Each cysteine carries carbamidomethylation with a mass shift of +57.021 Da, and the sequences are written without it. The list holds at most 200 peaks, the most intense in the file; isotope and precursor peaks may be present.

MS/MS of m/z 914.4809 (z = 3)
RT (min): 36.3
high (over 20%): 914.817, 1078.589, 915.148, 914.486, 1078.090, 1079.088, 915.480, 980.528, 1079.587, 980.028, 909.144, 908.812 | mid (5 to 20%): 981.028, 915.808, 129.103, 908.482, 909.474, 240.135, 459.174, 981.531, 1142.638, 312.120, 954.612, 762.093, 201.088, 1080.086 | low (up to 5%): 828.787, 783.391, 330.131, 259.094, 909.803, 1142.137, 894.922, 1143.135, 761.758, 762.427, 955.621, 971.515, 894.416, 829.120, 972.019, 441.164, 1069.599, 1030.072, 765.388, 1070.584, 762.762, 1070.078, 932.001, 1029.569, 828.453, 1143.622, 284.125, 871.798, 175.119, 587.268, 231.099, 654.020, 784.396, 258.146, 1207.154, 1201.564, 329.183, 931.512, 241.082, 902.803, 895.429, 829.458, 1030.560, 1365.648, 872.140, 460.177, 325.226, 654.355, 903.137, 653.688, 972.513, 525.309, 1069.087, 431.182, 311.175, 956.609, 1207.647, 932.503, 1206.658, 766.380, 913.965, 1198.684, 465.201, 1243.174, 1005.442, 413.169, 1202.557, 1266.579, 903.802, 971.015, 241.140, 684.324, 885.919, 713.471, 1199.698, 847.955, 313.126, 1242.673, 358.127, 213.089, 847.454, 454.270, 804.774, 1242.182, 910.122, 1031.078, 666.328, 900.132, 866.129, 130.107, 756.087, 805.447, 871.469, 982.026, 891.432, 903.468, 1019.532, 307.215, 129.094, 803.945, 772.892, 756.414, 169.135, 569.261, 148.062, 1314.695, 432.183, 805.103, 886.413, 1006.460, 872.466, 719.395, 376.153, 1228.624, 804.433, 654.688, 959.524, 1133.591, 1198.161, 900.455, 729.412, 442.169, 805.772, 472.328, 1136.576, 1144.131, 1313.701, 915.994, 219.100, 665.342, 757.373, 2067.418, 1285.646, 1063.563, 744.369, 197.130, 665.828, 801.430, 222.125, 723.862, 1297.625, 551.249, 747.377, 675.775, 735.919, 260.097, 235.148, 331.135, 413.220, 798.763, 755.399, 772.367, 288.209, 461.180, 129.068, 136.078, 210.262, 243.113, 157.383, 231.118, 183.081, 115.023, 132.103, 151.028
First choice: EEAEKPVPPASHRDEDLQLQLALR
Confidence: good, 90%
Also possible: none in contention
Formula: C118H193N35O40
Mass error: +2.4 ppm
Matched intensity: 88%
From protein: Epsin-3 (EPN3, Q9H201)
Protein's organism: Homo sapiens
Order taken from the database: P8-A10, H12-R13, E15-D16, L17-Q18, L19-Q20, L21-L23
Matched peaks:
  169.135 internal PV-CO
  175.119 y_1
  197.130 internal PV
  201.088 internal EA
  231.099 a_2
  240.135 internal EK-H2O
  241.082 b_2-H2O
  241.140 internal EK-H2O iso1
  258.146 internal EK
  259.094 b_2
  260.097 b_2 iso1
  311.175 internal AEK-H2O
  312.120 b_3-H2O
  313.126 b_3-H2O iso1
  325.226 internal KPV
  329.183 internal AEK
  330.131 b_3
  331.135 b_3 iso1
  431.182 a_4
  432.183 a_4 iso1
  441.164 b_4-H2O
  442.169 b_4-H2O iso1
  454.270 internal EKPV
  459.174 b_4
  460.177 b_4 iso1
  461.180 b_4 iso2
  472.328 y_4
  569.261 b_5-H2O
  587.268 b_5
  684.324 b_6
  713.471 y_6
  755.399 a_7
  765.388 b_7-H2O
  783.391 b_7
  784.396 b_7 iso1
  803.945 y_13(2+)
  804.774 y_21(3+)
  805.103 y_21(3+) iso1
  828.453 y_22(3+)
  828.787 y_22(3+) iso1
  829.120 y_22(3+) iso2
  829.458 y_22(3+) iso3
  847.454 y_14(2+)
  847.955 y_14(2+) iso1
  871.469 y_23(3+)
  894.416 b_16(2+)
  894.922 b_16(2+) iso1
  895.429 b_16(2+) iso2
  908.482 parent-H2O(3+)
  908.812 parent-NH3(3+)
  909.144 parent-NH3(3+) iso1
  909.474 parent-NH3(3+) iso2
  909.803 parent-NH3(3+) iso3
  914.486 parent(3+)
  914.817 parent(3+) iso1
  915.148 parent(3+) iso2
  915.480 parent(3+) iso3
  954.612 y_8
  955.621 y_8 iso1
  971.015 y_17-H2O(2+)
  971.515 y_17-NH3(2+)
  972.019 y_17-NH3(2+) iso1
  972.513 y_17-NH3(2+) iso2
  980.028 y_17(2+)
  980.528 y_17(2+) iso1
  981.028 y_17(2+) iso2
  981.531 y_17(2+) iso3
  1029.569 y_18(2+)
  1030.072 y_18(2+) iso1
  1069.087 y_19-H2O(2+)
  1078.090 y_19(2+)
  1078.589 y_19(2+) iso1
  1079.088 y_19(2+) iso2
  1079.587 y_19(2+) iso3
  1142.137 y_20(2+)
  1142.638 y_20(2+) iso1
  1143.135 y_20(2+) iso2
  1198.684 y_10
  1199.698 y_10 iso1
  1206.658 y_21(2+)
  1207.154 y_21(2+) iso1
  1207.647 y_21(2+) iso2
  1242.182 y_22(2+)
  1242.673 y_22(2+) iso1
  1243.174 y_22(2+) iso2
  1313.701 y_11
  1314.695 y_11 iso1

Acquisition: The sample was prepared from Homo sapiens. Proteolytic enzyme: trypsin. MS/MS fragmentation: HCD.